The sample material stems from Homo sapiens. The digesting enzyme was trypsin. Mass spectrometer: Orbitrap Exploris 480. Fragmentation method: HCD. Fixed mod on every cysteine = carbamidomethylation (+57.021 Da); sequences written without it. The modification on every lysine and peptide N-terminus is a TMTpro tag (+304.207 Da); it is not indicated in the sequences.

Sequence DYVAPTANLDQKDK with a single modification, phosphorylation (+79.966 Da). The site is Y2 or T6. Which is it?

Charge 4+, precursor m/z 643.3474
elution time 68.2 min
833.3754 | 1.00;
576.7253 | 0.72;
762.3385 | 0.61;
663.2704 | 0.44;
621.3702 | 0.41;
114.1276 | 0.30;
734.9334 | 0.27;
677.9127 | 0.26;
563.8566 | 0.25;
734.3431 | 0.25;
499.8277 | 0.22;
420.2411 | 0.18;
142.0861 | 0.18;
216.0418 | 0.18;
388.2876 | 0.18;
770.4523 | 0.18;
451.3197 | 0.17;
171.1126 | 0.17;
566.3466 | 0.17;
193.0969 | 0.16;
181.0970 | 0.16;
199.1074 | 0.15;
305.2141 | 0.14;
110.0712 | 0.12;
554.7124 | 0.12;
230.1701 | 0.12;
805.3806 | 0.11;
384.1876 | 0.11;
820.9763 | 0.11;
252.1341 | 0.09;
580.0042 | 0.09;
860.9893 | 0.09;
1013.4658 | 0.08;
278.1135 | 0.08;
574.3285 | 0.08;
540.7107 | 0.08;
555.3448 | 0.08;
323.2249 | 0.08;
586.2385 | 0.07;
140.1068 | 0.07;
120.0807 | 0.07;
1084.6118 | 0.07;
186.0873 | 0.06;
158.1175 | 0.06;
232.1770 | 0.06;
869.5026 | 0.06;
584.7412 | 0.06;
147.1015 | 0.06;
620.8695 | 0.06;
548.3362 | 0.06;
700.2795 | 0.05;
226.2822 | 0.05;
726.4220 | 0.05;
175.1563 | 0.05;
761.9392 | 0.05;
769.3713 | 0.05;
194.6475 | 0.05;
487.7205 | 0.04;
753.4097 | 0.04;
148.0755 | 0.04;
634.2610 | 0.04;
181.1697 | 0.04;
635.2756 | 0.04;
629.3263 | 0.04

The modification lies on Y2, hence DY(+79.97)VAPTANLDQKDK. The site that agrees with b2 at 663.2704, b3 at 762.3385 and b4 at 833.3754 is Y2 and not T6.

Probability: 0.99
Peak identities:
* 171.1126 = internal-VA
* 181.0970 = internal-PT-18
* 186.0873 = internal-AN
* 199.1074 = internal-PT
* 216.0418 = immonium Y(ph)
* 305.2141 = whole tag
* 384.1876 = internal-PTAN
* 420.2411 = b1
* 451.3197 = y1
* 499.8277 = y3^2+
* 548.3362 = y2-18
* 555.3448 = y4-17^2+
* 563.8566 = y4^2+
* 566.3466 = y2
* 580.0042 = y10^3+
* 621.3702 = y5^2+
* 635.2756 = a2
* 663.2704 = b2
* 677.9127 = y6^2+
* 726.4220 = y7-17^2+
* 734.3431 = a3
* 734.9334 = y7^2+
* 761.9392 = y8-17^2+
* 762.3385 = b3
* 770.4523 = y8^2+
* 805.3806 = a4
* 820.9763 = y9^2+
* 833.3754 = b4
* 860.9893 = y10-17^2+
* 869.5026 = y10^2+
* 1013.4658 = b6-18